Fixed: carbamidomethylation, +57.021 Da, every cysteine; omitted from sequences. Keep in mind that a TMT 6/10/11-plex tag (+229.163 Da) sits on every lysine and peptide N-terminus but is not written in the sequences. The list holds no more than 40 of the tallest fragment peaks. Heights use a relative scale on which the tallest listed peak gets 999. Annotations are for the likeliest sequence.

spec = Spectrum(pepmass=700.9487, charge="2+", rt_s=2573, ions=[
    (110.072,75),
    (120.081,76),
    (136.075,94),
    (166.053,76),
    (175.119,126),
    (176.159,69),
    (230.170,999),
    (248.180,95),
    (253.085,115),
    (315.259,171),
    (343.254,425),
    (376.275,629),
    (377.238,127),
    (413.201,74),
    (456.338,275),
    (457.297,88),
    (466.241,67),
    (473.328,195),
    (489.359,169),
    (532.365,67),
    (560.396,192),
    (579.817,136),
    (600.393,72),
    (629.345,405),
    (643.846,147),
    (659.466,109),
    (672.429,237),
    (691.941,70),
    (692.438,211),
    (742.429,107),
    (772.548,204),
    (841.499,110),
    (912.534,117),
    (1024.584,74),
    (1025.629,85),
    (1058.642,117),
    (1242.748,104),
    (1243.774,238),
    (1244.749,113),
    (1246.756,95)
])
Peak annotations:
mz,ion
230.170,cleaved tag
315.259,a1
343.254,b1
376.275,y1
457.297,b2
489.359,y2
560.396,y3
629.345,b4
659.466,y4
691.941,parent-H2O++
692.438,parent-NH3++
742.429,b5
772.548,y5
841.499,b6
912.534,b7
1058.642,y8
Likeliest peptide: LNGDIVALK - almost certain, 99%
Monoisotopic mass: 1399.8804 Da; Explained intensity: 59%; Backbone bonds with an ion: 7 of 8; Observed mass: 1399.883 Da; Order not fixed by the main ion series: G3-D4

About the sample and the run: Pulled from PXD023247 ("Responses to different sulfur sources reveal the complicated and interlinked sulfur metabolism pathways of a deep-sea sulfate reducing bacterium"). The sample was sourced from Oceanidesulfovibrio marinus. Experimental condition: run type: fraction series; strain: CS1; material: cells. Digestion was done with trypsin. Instrument = Q Exactive Plus; fragmentation = HCD.